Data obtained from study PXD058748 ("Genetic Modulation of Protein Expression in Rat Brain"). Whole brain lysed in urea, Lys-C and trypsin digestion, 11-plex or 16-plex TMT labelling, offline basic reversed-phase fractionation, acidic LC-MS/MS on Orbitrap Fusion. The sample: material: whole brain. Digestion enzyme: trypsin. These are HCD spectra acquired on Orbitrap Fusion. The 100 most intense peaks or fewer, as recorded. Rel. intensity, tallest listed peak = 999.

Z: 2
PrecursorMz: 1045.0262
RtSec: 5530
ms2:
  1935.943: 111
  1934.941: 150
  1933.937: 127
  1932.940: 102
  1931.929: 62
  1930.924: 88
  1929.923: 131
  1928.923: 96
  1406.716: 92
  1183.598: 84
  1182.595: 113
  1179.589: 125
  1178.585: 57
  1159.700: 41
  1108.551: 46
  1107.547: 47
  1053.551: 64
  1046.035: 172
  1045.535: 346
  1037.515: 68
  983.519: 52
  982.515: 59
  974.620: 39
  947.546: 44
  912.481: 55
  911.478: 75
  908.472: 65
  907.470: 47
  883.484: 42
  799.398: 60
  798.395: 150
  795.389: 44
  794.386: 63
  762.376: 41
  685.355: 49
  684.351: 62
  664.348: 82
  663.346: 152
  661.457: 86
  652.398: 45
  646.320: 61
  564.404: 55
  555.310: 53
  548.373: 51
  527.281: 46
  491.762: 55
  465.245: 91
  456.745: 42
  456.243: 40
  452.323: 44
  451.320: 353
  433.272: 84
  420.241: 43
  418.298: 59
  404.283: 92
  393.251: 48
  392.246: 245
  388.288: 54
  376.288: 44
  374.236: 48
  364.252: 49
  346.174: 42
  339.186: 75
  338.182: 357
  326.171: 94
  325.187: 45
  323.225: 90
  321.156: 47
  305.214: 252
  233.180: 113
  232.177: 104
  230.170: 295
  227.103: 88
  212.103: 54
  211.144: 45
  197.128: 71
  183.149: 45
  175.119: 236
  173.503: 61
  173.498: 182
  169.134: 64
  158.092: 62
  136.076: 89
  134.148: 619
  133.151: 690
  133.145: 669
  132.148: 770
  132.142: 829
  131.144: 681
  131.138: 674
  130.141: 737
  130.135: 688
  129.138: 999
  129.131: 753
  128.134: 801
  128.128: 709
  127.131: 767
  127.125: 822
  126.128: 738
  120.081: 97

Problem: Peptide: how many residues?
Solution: It contains 15 residues.

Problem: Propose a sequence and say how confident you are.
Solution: [+304.2071]-SYENLAAEIMPVEYR
Confidence in the match: good, 90%

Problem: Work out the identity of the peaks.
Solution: 126.128 (reporter), 127.125 (reporter), 127.131 (reporter), 128.128 (reporter), 128.134 (reporter), 129.131 (reporter), 129.138 (reporter), 130.135 (reporter), 130.141 (reporter), 131.138 (reporter), 131.144 (reporter), 132.142 (reporter), 132.148 (reporter), 133.145 (reporter), 133.151 (reporter), 134.148 (reporter), 136.076 (Y immonium), 158.092 (y(1)-NH3), 175.119 (y(1)), 305.214 (whole tag), 321.156 (y(2)-NH3), 326.171 (int. PVE), 338.182 (y(2)), 339.186 (y(2) M+1), 364.252 (a(1)), 392.246 (b(1)), 393.251 (b(1) M+1), 555.310 (b(2)), 646.320 (y(5)-NH3), 663.346 (y(5)), 664.348 (y(5) M+1), 684.351 (b(3)), 685.355 (b(3) M+1), 794.386 (y(6)), 795.389 (y(6) M+1), 798.395 (b(4)), 799.398 (b(4) M+1), 883.484 (a(5)), 907.470 (y(7)), 911.478 (b(5)), 912.481 (b(5) M+1), 982.515 (b(6)), 983.519 (b(6) M+1), 1053.551 (b(7)), 1107.547 (y(9)), 1108.551 (y(9) M+1), 1178.585 (y(10)), 1182.595 (b(8)), 1183.598 (b(8) M+1)

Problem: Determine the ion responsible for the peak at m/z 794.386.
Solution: The peak at m/z 794.386 belongs to y(6), i.e. the last 6 residues (MPVEYR), charge 1+.

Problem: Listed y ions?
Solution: y1, y2, y5, y6, y7, y9 and y10.

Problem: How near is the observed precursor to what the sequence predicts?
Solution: Calculation gives m/z 1045.0334, hence an error of -6.9 ppm.

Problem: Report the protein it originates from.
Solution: Hook microtubule-tethering protein 1 (Hook1, A0ABK0LH30), residues 455 to 469 (other genes whose proteins hold it: 1).